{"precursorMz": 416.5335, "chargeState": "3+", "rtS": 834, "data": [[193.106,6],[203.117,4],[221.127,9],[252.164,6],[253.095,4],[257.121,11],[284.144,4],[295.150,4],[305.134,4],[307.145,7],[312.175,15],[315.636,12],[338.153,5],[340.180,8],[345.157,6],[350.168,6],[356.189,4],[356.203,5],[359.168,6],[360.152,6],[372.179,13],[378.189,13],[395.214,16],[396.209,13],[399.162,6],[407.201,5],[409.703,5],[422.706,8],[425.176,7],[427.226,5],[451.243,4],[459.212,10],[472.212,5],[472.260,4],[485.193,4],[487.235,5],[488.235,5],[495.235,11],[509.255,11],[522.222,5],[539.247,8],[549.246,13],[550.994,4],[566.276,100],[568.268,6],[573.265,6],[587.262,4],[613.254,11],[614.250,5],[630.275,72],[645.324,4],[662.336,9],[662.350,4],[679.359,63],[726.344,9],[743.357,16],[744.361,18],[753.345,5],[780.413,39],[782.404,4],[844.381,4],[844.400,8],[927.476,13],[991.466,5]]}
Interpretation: AGQFTLGNM(ox)HR
How sure: 0.99
Elemental formula: C52H82N18O16S | Error: -7.2 ppm | Intensity explained: 58% | Backbone bonds with an ion: 7 of 10 | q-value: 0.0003 | Observed mass: 1246.579 Da | Residues whose order the peaks leave open: A1-Q3, H10-R11
Fragment assignments:
- 257.121: b3
- 295.150: y2-NH3
- 312.175: y2
- 315.636: y5²⁺
- 340.180: y6-CH4SO²⁺
- 372.179: y6²⁺
- 395.214: y3-CH4SO
- 422.706: y7²⁺
- 459.212: y3
- 487.235: b5-H2O
- 509.255: y4-CH4SO
- 566.276: y5-CH4SO
- 573.265: y4
- 613.254: y5-NH3
- 630.275: y5
- 679.359: y6-CH4SO
- 726.344: y6-NH3
- 743.357: y6
- 844.400: y7
- 927.476: y8-CH4SO
- 991.466: y8

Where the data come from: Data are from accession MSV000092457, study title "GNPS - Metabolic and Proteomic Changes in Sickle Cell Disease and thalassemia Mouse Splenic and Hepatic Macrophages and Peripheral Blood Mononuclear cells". This one is from Mus musculus. Recorded for this sample: material: spleen macrophages; health: beta-thalassemia; genotype: Hbbth3/+ (heterozygous beta1/beta2 globin deletion). For digestion, trypsin was used. Data were collected on timsTOF Pro 2.